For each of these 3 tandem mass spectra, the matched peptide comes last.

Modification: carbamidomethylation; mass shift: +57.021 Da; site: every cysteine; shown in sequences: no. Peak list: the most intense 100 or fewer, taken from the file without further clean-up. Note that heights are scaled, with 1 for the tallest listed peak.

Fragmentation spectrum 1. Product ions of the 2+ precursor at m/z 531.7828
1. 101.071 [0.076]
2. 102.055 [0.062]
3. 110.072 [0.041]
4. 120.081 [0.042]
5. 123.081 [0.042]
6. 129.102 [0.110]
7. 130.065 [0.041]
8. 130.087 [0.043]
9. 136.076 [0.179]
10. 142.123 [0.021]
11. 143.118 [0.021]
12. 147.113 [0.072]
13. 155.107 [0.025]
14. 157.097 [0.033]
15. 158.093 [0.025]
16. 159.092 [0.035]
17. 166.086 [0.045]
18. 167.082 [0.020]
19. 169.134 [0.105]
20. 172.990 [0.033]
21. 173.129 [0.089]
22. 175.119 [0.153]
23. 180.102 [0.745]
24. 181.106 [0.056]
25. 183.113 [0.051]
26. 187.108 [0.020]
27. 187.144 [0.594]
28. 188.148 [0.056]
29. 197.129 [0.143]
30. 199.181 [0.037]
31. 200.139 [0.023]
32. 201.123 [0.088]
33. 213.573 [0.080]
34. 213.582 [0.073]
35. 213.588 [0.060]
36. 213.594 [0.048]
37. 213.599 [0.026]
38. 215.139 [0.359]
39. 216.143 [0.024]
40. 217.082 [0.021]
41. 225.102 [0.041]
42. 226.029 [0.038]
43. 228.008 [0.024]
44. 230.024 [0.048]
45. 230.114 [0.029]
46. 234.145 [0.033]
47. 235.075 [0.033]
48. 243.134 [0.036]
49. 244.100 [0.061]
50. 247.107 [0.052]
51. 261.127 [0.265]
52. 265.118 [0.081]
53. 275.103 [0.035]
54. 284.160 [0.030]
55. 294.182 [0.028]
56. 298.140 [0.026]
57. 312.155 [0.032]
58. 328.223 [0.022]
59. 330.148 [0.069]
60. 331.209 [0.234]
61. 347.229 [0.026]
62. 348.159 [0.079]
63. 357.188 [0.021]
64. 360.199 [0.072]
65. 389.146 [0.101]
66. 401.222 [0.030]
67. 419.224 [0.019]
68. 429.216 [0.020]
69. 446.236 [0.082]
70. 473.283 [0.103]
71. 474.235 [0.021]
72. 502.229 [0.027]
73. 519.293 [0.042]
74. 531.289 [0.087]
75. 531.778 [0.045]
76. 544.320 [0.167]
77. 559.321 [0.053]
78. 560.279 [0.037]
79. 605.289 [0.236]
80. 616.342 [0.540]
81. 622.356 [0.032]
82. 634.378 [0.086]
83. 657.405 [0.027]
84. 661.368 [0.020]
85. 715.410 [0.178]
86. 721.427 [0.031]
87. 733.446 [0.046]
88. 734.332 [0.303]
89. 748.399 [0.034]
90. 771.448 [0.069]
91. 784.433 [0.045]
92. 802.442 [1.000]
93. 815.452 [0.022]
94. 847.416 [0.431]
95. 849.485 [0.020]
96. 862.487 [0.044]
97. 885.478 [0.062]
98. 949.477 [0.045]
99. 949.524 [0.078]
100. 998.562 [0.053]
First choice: LM(+15.99)SVGLDGVR
P(correct): 0.99
Backbone bonds with an ion: 8 of 9
Residues the ladder does not order: G8-V9
Assignments: 158.093 (y_1-NH3); 175.119 (y_1); 197.129 (b_2-CH4SO); 261.127 (b_2); 284.160 (b_3-CH4SO); 330.148 (b_3-H2O); 331.209 (y_3); 348.159 (b_3); 429.216 (b_4-H2O); 446.236 (y_4); 559.321 (y_5); 616.342 (y_6); 715.410 (y_7); 784.433 (y_8-H2O); 802.442 (y_8); 885.478 (y_9-CH4SO); 949.477 (y_9)

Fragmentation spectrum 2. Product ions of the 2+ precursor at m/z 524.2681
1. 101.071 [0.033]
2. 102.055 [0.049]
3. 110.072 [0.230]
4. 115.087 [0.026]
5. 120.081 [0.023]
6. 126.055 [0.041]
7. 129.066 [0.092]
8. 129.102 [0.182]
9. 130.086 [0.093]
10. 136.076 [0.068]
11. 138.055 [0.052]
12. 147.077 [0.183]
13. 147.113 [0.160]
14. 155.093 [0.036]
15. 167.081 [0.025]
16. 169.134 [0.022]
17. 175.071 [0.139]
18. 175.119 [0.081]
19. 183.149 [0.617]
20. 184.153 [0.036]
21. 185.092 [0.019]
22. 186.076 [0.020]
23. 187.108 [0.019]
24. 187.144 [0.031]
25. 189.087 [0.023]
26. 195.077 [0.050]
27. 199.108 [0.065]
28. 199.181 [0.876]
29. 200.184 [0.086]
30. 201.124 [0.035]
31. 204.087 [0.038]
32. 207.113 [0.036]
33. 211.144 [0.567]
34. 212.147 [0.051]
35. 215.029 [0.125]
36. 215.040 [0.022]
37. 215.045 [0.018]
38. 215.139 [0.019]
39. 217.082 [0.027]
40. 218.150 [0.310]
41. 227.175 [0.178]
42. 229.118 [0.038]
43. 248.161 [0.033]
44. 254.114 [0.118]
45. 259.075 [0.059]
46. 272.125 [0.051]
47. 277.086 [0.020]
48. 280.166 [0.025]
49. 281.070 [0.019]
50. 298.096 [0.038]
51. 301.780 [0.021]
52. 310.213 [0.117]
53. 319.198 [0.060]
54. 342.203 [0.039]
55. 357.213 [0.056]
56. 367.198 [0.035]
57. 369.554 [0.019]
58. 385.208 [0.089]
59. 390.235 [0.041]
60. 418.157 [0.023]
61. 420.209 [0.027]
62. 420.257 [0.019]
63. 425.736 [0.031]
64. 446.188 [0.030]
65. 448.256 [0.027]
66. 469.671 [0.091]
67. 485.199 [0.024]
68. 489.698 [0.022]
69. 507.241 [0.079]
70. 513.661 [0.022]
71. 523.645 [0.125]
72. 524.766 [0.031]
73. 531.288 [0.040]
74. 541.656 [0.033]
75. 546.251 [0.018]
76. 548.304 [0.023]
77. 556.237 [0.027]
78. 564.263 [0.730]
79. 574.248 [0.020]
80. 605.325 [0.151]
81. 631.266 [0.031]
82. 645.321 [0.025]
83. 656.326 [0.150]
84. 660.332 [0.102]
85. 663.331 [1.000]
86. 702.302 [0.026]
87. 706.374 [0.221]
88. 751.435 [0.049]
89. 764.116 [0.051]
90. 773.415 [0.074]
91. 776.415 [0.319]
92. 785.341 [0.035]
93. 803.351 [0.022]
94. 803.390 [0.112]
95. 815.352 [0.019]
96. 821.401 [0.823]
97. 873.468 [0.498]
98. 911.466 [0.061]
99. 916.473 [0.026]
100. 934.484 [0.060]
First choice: SSPLVGSSDAK
P(correct): 0.99
Backbone bonds with an ion: 8 of 10
Residues the ladder does not order: S8-D9
Assignments: 129.102 (y_1-H2O); 130.086 (y_1-NH3); 147.077 (a_2); 147.113 (y_1); 175.071 (b_2); 201.124 (y_2-NH3); 218.150 (y_2); 254.114 (b_3-H2O); 272.125 (b_3); 310.213 (internal PLV); 357.213 (a_4); 367.198 (b_4-H2O); 385.208 (b_4); 420.209 (y_4); 507.241 (y_5); 546.251 (y_6-H2O); 564.263 (y_6); 645.321 (y_7-H2O); 663.331 (y_7); 776.415 (y_8); 873.468 (y_9)

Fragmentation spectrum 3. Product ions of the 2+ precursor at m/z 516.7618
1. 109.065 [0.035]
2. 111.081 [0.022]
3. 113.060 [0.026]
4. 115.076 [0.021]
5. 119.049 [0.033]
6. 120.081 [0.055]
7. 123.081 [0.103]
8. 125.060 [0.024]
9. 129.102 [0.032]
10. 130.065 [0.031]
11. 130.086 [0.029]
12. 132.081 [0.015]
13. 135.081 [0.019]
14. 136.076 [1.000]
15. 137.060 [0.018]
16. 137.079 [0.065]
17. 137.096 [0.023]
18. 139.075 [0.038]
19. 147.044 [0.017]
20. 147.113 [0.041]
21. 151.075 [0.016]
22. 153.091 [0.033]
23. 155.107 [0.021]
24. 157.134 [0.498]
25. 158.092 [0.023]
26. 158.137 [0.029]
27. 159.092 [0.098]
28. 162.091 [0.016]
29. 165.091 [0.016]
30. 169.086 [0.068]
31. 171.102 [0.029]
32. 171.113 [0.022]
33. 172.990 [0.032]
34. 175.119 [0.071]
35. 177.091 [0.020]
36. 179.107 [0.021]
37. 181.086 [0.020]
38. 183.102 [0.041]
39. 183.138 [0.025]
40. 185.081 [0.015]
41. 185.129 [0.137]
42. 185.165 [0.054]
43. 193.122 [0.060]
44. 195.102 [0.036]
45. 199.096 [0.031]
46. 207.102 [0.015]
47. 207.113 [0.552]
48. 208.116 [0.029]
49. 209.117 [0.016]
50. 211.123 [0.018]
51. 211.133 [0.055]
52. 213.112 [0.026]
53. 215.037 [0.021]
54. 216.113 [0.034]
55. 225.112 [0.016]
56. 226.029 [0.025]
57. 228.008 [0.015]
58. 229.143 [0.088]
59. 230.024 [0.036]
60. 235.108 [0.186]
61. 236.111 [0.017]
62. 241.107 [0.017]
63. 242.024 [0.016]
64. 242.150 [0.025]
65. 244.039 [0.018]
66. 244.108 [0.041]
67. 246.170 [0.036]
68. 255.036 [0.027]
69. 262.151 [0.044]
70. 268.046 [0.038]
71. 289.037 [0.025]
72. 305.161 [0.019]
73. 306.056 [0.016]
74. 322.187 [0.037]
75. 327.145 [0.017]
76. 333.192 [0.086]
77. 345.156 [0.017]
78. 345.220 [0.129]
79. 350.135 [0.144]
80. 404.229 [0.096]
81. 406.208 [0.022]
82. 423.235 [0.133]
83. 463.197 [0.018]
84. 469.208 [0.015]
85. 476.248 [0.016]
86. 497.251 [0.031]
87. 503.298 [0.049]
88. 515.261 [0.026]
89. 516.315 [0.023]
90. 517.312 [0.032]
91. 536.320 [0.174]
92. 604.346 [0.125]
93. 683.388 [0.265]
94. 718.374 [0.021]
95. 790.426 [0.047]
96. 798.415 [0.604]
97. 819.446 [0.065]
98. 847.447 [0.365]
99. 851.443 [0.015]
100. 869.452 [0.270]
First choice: YADFLTFR
P(correct): 0.99
Backbone bonds with an ion: 7 of 7
Residues the ladder does not order: none
Assignments: 120.081 (imm F); 136.076 (imm Y); 137.079 (imm Y M+1); 158.092 (y_1-NH3); 175.119 (y_1); 207.113 (a_2); 208.116 (a_2 M+1); 235.108 (b_2); 236.111 (b_2 M+1); 305.161 (y_2-NH3); 322.187 (y_2); 333.192 (y_5-H2O^2); 350.135 (b_3); 406.208 (y_3-NH3); 423.235 (y_3); 536.320 (y_4); 683.388 (y_5); 798.415 (y_6); 851.443 (y_7-H2O); 869.452 (y_7)

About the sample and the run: The sample analysed here came from Nicotiana benthamiana. Conditions of this sample: material: leaf; extract: streptavidin-enriched biotinylated proteins; treatment: biotin labelling; method: Q Exactive HF, top7; pooled peak list. The proteins underwent trypsin digestion. These are deconvoluted peaks, so an ion of higher charge, the precursor included, can appear at its 1+ m/z.